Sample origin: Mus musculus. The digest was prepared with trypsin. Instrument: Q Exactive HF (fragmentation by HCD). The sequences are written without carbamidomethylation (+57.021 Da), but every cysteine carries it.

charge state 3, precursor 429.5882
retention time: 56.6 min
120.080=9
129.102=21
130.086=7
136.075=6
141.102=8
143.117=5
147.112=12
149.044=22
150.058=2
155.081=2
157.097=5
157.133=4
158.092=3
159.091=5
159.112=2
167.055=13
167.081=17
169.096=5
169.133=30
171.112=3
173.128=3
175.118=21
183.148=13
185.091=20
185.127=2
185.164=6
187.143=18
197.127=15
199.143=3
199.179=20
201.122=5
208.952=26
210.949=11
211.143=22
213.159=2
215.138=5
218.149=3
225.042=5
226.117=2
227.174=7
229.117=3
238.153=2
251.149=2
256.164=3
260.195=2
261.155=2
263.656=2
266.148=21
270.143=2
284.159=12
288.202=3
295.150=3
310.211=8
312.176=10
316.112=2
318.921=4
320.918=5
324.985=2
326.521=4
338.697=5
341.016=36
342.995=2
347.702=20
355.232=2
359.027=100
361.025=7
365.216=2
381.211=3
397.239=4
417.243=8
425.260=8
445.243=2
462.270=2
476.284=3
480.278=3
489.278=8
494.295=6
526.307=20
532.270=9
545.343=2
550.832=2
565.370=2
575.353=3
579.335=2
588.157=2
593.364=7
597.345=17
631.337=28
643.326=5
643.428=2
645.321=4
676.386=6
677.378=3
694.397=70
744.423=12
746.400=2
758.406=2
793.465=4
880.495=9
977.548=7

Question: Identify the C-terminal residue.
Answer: Arginine (R).

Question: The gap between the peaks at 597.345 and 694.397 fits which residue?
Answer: The gap amounts to 97.052; the matching residue is proline (P) at residue mass 97.053.

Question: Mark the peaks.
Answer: y1-NH3 at 158.092; y1 at 175.118; a2 at 183.148; b2 at 211.143; y4++ at 263.656; internal VPS-H2O at 266.148; internal PAT at 270.143; internal VPS at 284.159; y2-NH3 at 295.150; b3 at 310.211; y2 at 312.176; y9+++ at 326.521; y6-H2O++ at 338.697; y6++ at 347.702; internal PVPS at 381.211; y7++ at 397.239; y3 at 425.260; b5-H2O at 476.284; y9-H2O++ at 480.278; y9++ at 489.278; b5 at 494.295; y4 at 526.307; a6 at 565.370; b6-H2O at 575.353; y5-H2O at 579.335; b6 at 593.364; y5 at 597.345; y6-H2O at 676.386; y6 at 694.397; y7 at 793.465; y8 at 880.495; y9 at 977.548

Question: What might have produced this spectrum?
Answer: {"LPVPSVPATIHR": "confident, 99%"}